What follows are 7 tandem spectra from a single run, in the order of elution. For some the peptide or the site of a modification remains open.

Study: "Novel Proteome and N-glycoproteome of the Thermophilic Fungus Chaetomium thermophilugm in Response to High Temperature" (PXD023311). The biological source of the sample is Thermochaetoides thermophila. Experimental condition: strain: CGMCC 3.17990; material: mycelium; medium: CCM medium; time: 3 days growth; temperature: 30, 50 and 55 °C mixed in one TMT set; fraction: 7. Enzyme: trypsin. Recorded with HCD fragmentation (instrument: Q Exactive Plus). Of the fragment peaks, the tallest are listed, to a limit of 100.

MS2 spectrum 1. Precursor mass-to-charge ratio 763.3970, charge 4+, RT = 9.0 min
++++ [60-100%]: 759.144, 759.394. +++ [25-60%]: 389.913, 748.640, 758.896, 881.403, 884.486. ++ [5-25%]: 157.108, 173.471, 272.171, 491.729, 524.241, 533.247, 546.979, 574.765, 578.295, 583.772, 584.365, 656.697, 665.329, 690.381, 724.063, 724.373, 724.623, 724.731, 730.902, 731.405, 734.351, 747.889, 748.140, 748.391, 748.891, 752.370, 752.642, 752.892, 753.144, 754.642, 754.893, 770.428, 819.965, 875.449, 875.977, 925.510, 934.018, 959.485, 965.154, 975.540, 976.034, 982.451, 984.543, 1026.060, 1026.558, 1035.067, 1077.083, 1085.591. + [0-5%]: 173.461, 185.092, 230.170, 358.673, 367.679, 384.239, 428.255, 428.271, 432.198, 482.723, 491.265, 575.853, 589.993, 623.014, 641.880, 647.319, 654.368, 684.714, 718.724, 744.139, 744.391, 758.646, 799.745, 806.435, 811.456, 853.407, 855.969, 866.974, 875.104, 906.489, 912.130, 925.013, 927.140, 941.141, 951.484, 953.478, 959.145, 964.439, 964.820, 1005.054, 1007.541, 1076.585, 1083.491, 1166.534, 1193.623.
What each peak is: [(157.108, "y1-H2O"), (230.170, "whole tag"), (272.171, "y2"), (389.913, "y7^3"), (428.255, "y8^3"), (428.271, "y3"), (491.265, "b3"), (546.979, "y11^3"), (575.853, "y7-NH3^2"), (578.295, "b4"), (584.365, "y7^2"), (589.993, "y12^3"), (623.014, "y13^3"), (641.880, "y8^2"), (647.319, "b5-H2O"), (654.368, "y5"), (656.697, "y14^3"), (665.329, "b5"), (690.381, "y15^3"), (724.063, "y16^3"), (734.351, "b6-H2O"), (758.896, "prec-H2O^4"), (759.144, "prec-NH3^4"), (759.394, "prec-NH3^4+i"), (770.428, "y10^2"), (799.745, "b18^3"), (811.456, "y11-NH3^2"), (819.965, "y11^2"), (853.407, "a7"), (875.104, "b20^3"), (875.977, "y12-NH3^2"), (881.403, "b7"), (884.486, "y12^2"), (912.130, "y22^3"), (925.013, "y13-H2O^2"), (925.510, "y13-NH3^2"), (927.140, "b21^3"), (934.018, "y13^2"), (959.485, "b22^3"), (964.439, "b8-H2O"), (975.540, "y14-H2O^2"), (976.034, "y14-NH3^2"), (982.451, "b8"), (984.543, "y14^2"), (1026.060, "y15-H2O^2"), (1026.558, "y15-NH3^2"), (1035.067, "y15^2"), (1076.585, "y16-H2O^2"), (1077.083, "y16-NH3^2"), (1083.491, "b9"), (1085.591, "y16^2"), (1166.534, "b10-H2O"), (1193.623, "y18^2")]
Rank 1: (tmt)-SSSSSSETTTVEVQEDK(tmt)RPERPR - 0.99
Molecular formula: C119[13C]8H214N36[15N]2O48 | Explained intensity: 63% | Bond coverage: 17 of 22 | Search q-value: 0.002 | Source protein: Ribonuclease III-like protein (CTHT_0050320, G0SCV2)

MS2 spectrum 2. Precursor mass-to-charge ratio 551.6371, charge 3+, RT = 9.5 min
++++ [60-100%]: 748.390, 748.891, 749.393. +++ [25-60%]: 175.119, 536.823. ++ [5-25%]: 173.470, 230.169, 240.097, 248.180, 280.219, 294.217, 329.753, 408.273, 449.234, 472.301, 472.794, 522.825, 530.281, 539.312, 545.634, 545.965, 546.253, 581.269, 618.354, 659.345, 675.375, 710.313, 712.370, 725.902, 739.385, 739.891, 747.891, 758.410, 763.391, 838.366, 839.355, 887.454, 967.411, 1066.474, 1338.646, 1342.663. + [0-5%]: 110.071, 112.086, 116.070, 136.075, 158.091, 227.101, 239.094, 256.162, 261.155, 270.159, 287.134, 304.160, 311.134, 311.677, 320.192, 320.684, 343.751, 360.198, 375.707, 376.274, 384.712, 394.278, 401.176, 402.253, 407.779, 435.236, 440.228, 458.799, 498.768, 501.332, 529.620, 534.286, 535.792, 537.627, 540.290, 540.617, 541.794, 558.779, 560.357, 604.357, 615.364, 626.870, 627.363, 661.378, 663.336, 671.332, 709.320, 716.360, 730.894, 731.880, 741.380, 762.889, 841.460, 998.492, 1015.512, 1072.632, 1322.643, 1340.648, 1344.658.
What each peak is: [(112.086, "immonium R-NH3"), (136.075, "immonium Y"), (158.091, "y1-NH3"), (175.119, "y1"), (230.169, "whole tag"), (287.134, "y2-NH3"), (294.217, "b1^2"), (304.160, "y2"), (343.751, "b2^2"), (401.176, "y3-NH3"), (408.273, "b3^2"), (472.794, "b4^2"), (536.823, "b5^2"), (545.634, "prec-H2O^3"), (545.965, "prec-NH3^3"), (581.269, "y4"), (618.354, "b6^2"), (675.375, "b7^2"), (709.320, "y5"), (730.894, "b8-H2O^2"), (739.891, "b8^2"), (838.366, "y6"), (967.411, "y7"), (1066.474, "y8"), (1072.632, "b5")]
Rank 1: (tmt)-K(tmt)VQ(deam)EQYNER - 0.60; alternatively (tmt)-K(tmt)VQEQ(deam)YNER - 0.35
The doubt is over which residue is modified.
Source protein: homogentisate 1,2-dioxygenase (CTHT_0044520, G0S946)

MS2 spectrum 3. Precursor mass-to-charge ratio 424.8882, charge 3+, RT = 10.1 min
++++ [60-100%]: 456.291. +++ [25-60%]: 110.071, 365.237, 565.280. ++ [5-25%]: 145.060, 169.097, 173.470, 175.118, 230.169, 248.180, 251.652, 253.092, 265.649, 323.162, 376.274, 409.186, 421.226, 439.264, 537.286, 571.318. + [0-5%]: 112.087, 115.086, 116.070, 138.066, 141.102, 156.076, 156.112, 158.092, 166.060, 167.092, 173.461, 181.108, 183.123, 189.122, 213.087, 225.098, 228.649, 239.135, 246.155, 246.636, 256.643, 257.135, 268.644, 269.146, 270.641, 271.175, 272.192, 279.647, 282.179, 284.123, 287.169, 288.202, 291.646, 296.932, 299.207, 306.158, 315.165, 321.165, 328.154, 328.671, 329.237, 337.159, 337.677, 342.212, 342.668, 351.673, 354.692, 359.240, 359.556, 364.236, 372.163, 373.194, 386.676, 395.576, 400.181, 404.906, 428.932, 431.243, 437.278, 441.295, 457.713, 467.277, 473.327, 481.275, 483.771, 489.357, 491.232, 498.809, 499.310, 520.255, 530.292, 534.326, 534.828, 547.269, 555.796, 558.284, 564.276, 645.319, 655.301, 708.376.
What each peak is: [(110.071, "immonium H"), (112.087, "immonium R-NH3"), (141.102, "internal PA-CO"), (158.092, "y1-NH3"), (169.097, "internal PA"), (175.118, "y1"), (213.087, "internal DP"), (225.098, "internal HD-CO"), (228.649, "y4^2"), (230.169, "whole tag"), (253.092, "internal HD"), (271.175, "y2-NH3"), (282.179, "internal PAL"), (284.123, "internal DPA"), (288.202, "y2"), (342.212, "y3-NH3"), (342.668, "b3-H2O^2"), (351.673, "b3^2"), (354.692, "y6^2"), (359.240, "y3"), (400.181, "b4-H2O^2"), (409.186, "b4^2"), (439.264, "y4-NH3"), (456.291, "y4"), (457.713, "b5^2"), (537.286, "a2"), (547.269, "b2-H2O"), (565.280, "b2"), (571.318, "y5"), (708.376, "y6")]
Rank 1: (tmt)-D(cam)YHDPALR - 0.75

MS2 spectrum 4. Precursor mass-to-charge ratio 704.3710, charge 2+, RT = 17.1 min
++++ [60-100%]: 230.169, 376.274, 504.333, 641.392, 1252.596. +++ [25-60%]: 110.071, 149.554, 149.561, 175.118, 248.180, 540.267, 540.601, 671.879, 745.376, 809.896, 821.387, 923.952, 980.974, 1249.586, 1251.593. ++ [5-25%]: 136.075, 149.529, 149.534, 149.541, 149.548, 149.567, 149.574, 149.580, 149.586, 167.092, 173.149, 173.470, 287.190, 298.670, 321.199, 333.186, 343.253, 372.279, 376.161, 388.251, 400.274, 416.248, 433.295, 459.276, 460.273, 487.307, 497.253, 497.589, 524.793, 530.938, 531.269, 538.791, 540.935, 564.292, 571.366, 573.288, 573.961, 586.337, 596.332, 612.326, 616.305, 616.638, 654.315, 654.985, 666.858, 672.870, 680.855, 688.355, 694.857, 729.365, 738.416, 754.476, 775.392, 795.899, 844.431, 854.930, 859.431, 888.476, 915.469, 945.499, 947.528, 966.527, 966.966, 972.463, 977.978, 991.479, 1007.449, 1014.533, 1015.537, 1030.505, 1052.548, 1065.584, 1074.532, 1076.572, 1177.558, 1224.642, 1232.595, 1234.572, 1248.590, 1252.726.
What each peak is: [(175.118, "y1"), (230.169, "whole tag"), (333.186, "y3"), (388.251, "a1"), (416.248, "b1"), (688.355, "b4"), (694.857, "prec-H2O^2"), (775.392, "b5"), (888.476, "b6"), (945.499, "b7"), (991.479, "y10"), (1074.532, "b8"), (1232.595, "b10")]
Rank 1: (tmt)-WGQSSLGEASR picked at isotope +1 - 0.50

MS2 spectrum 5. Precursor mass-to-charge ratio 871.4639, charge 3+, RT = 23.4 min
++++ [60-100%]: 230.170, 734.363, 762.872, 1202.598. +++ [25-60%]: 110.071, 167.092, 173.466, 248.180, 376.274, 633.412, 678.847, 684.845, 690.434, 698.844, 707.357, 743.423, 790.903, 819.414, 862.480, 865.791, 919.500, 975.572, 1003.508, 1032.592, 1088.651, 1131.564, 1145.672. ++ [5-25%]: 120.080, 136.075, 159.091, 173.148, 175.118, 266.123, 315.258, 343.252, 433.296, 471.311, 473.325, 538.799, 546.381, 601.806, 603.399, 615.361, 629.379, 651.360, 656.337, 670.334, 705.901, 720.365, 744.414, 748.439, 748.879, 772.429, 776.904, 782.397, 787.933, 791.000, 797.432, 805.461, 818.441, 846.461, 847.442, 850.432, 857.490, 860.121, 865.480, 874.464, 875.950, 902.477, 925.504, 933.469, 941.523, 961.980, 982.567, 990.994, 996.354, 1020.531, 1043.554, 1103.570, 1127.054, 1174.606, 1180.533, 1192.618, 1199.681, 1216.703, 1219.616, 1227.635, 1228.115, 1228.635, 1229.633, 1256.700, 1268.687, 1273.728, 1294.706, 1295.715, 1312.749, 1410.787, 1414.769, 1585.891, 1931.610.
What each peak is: none
Rank 1: no peptide assigned

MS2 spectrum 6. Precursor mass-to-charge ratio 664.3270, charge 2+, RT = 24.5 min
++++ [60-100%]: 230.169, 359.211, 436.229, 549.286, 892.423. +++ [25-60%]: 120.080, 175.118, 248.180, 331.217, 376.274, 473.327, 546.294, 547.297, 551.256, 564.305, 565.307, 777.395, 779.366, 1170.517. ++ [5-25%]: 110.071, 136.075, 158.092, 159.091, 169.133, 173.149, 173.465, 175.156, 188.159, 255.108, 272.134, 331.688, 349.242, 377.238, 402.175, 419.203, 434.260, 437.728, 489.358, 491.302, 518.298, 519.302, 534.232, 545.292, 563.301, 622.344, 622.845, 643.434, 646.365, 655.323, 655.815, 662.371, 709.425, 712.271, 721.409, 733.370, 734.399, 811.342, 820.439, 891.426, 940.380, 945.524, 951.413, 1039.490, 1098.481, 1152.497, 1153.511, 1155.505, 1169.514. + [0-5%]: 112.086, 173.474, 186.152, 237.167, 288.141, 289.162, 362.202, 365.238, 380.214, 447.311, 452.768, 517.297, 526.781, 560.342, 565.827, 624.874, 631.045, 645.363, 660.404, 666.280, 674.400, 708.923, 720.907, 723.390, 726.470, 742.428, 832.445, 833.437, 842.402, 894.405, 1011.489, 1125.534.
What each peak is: [(112.086, "immonium R-NH3"), (120.080, "immonium F"), (158.092, "y1-NH3"), (175.118, "y1"), (230.169, "whole tag"), (272.134, "y2-NH3"), (289.162, "y2"), (349.242, "a1"), (377.238, "b1"), (419.203, "y3-NH3"), (434.260, "b2"), (436.229, "y3"), (534.232, "y4-NH3"), (549.286, "b3"), (551.256, "y4"), (655.323, "prec-H2O^2"), (655.815, "prec-NH3^2"), (662.371, "b4"), (666.280, "y5"), (777.395, "b5"), (779.366, "y6"), (892.423, "b6"), (951.413, "y8"), (1011.489, "a7"), (1039.490, "b7")]
Rank 1: (tmt)-FGDIDDFNR - 0.99
Molecular formula: C56[13C]4H87N14[15N]O19 | Explained intensity: 43% | Bond coverage: 8 of 8 | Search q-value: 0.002 | Source protein: Glucanase (CTHT_0031000, G0S477)

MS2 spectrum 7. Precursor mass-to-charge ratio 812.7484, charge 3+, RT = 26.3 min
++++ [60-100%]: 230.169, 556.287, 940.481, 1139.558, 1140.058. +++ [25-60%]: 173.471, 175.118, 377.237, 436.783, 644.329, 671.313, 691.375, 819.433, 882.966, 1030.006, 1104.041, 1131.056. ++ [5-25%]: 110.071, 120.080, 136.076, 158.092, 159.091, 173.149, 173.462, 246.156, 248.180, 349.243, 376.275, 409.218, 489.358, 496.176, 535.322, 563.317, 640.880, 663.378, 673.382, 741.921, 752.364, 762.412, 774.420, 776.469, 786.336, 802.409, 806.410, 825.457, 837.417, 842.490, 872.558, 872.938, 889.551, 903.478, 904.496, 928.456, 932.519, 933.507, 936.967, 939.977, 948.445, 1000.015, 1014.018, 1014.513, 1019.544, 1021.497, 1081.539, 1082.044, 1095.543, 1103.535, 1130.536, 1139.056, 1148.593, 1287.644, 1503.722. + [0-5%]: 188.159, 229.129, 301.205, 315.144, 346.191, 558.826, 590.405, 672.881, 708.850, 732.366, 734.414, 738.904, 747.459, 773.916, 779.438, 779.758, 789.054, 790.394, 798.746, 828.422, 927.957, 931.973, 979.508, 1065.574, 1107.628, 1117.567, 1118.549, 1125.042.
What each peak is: [(120.080, "immonium F"), (136.076, "immonium Y"), (158.092, "y1-NH3"), (159.091, "immonium W"), (175.118, "y1"), (229.129, "y2-NH3"), (230.169, "whole tag"), (246.156, "y2"), (315.144, "internal WQ"), (349.243, "a1"), (377.237, "b1"), (409.218, "y3"), (535.322, "a2"), (556.287, "y4"), (563.317, "b2"), (644.329, "y9^2"), (663.378, "a3"), (671.313, "y5"), (691.375, "b3"), (708.850, "y10^2"), (734.414, "a4"), (752.364, "y11^2"), (762.412, "b4"), (786.336, "y6"), (802.409, "b5-NH3"), (806.410, "prec-H2O^3"), (819.433, "b5"), (825.457, "b11^2"), (837.417, "y13^2"), (872.938, "y14^2"), (882.966, "b12^2"), (927.957, "y15-H2O^2"), (928.456, "y15-NH3^2"), (931.973, "b13-NH3^2"), (932.519, "b6"), (936.967, "y15^2"), (940.481, "b13^2"), (1014.018, "b14^2"), (1014.513, "b14^2+i"), (1019.544, "b7"), (1021.497, "y16-NH3^2"), (1030.006, "y16^2"), (1095.543, "b15^2"), (1131.056, "b16^2"), (1148.593, "b8"), (1287.644, "y9"), (1503.722, "y11")]
Rank 1: (tmt)-FWQAGISEGSK(tmt)DDFYAR picked at isotope +1 - 0.99
Molecular formula: C106[13C]8H165N25[15N]2O32 | Explained intensity: 60% | Bond coverage: 14 of 16 | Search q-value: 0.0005 | Source protein: Importin N-terminal domain-containing protein (CTHT_0048410, G0SB02)